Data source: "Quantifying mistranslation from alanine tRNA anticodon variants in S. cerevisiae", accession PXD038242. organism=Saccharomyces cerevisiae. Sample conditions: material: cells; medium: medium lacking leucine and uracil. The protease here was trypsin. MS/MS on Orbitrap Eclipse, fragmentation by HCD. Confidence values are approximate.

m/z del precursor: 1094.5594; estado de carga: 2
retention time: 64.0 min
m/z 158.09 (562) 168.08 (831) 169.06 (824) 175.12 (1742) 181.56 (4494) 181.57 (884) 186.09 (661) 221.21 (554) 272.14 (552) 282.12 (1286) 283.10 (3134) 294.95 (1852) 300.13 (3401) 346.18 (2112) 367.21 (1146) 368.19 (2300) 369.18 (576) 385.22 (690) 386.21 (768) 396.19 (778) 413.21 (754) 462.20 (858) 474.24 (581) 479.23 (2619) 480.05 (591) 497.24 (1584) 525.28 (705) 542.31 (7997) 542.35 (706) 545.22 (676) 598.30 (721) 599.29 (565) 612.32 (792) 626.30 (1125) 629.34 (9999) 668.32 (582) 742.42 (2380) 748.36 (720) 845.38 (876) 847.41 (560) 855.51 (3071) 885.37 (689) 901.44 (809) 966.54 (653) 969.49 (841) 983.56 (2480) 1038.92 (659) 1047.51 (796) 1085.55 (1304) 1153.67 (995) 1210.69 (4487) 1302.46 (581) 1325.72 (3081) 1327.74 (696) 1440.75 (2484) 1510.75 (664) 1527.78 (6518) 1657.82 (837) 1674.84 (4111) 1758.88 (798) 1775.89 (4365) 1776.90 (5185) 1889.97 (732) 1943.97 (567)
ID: QGNITFSDDGK(ac)QLLSPVGNR, probability 0.99
PTMs: acetylation on K11; Monoisotopic mass: 2187.0920 Da; Precursor error: +5.6 ppm; Explained intensity: 77%; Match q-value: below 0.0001; Order not fixed by the main ion series: Q1-G2, P16-V17, G18-N19
Peak annotations: {"y1 +R": 175.12, "y3 +GN": 346.18, "y5 +PV": 542.31, "y6 +S": 629.34, "y7 +L": 742.42, "y8 +L": 855.51, "y9 +Q": 983.56, "y10 +K(ac)": 1153.67, "y11 +G": 1210.69, "y12 +D": 1325.72, "y13 +D": 1440.75, "y14 +S": 1527.78, "y15 +F": 1674.84, "y16 +T": 1775.89, "b2 +QG": 186.09, "b3 +N": 300.13, "b4 +I": 413.21, "b7 +TFS": 748.36, "y5-NH3": 525.28, "y6-NH3": 612.32, "y9-NH3": 966.54, "y14-NH3": 1510.75, "y15-NH3": 1657.82, "y16-NH3": 1758.88, "b2-H2O": 168.08, "b2-NH3": 169.06, "b3-H2O": 282.12, "b3-NH3": 283.10, "b4-NH3": 396.19, "b5-NH3": 497.24, "b8-H2O": 845.38, "a2": 158.09, "a3": 272.14, "a4": 385.22, "precursor-H2O(2+)": 1085.55, "PVGN internal": 368.19, "GNIT internal": 386.21, "y16+i": 1776.90}